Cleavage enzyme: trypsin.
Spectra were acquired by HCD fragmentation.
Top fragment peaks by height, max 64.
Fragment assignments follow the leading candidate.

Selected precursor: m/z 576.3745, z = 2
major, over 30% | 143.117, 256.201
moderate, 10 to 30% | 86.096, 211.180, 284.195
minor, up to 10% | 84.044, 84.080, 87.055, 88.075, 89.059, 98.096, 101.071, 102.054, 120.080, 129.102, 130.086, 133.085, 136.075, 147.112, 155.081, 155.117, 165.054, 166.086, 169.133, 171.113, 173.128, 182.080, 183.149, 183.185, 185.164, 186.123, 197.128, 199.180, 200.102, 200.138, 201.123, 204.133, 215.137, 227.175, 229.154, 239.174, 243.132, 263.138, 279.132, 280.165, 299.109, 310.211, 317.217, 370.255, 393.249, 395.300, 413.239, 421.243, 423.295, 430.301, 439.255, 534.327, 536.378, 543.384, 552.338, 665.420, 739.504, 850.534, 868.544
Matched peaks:
y1: 147.112
y2: 204.133
y3: 317.217
y4: 430.301
y5: 543.384
y7: 739.504
y7^2+: 370.255
y8: 868.544
b1: 171.113
b2: 284.195
b3: 413.239
y1-H2O: 129.102
y1-NH3: 130.086
y2-H2O: 186.123
y8-H2O: 850.534
a1: 143.117
a2: 256.201
internal PV-CO: 169.133
internal PV: 197.128
internal LL-CO: 199.180
internal LE-CO: 215.137
internal LL: 227.175
internal LE: 243.132
internal PVL: 310.211
internal PVLL: 423.295
internal LEPV: 439.255
internal PVLLL: 536.378
immonium E-H2O: 84.044
immonium K-NH3: 84.080
immonium L/I: 86.096
immonium E: 102.054
Proposed peptide: (cam)-LLEPVLLLGK [leaning]
Measured neutral mass: 1150.734 Da